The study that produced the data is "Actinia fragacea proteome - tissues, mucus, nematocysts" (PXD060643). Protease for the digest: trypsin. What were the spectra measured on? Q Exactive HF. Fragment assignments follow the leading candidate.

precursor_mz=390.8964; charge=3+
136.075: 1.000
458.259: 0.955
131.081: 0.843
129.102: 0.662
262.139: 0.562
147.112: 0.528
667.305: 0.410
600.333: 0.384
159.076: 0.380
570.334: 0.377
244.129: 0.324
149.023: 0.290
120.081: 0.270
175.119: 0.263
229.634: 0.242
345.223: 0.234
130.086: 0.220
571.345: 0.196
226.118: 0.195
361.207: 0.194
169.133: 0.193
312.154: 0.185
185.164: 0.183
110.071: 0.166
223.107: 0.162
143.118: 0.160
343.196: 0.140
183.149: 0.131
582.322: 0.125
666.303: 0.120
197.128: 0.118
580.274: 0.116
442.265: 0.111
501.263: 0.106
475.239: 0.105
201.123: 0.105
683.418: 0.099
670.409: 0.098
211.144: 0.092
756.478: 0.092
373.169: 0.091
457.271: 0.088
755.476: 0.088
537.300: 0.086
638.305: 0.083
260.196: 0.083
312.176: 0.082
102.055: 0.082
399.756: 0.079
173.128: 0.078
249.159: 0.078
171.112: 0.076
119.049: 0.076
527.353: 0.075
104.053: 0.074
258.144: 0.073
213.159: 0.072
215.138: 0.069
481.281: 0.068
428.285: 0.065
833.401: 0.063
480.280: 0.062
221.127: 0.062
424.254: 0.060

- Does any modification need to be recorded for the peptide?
  Modifications to report: none.

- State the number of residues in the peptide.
  Number of residues: 11.

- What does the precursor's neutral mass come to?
  The neutral mass is 1169.667 Da, from (m/z − 1.00728) × 3.

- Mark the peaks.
  147.112	y1+
262.139	y2+
361.207	y3+
458.259	y4+
229.634	y4++
571.345	y5+
670.409	y6+
399.756	y7++
457.271	y8++
159.076	b2+
258.144	b3+
373.169	b4+
501.263	b5+
600.333	b6+
129.102	y1-H2O+
130.086	y1-NH3+
244.129	y2-H2O+
343.196	y3-H2O+
582.322	b6-H2O+
131.081	a2+
143.118	internal AV-CO
169.133	internal PV-CO
171.112	internal AV
183.149	internal IP-CO
185.164	internal VI-CO
197.128	internal PV
211.144	internal IP
213.159	internal VI
312.154	internal PVD
442.265	internal VDKV

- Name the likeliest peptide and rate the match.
  SAVDKVIPVDK (almost certain, 99%)

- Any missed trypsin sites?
  Number missed: 1, directly after K5.

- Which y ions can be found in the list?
  y1, y2, y3, y4, y5, y6, y7 and y8.

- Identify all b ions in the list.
  b2, b3, b4, b5 and b6.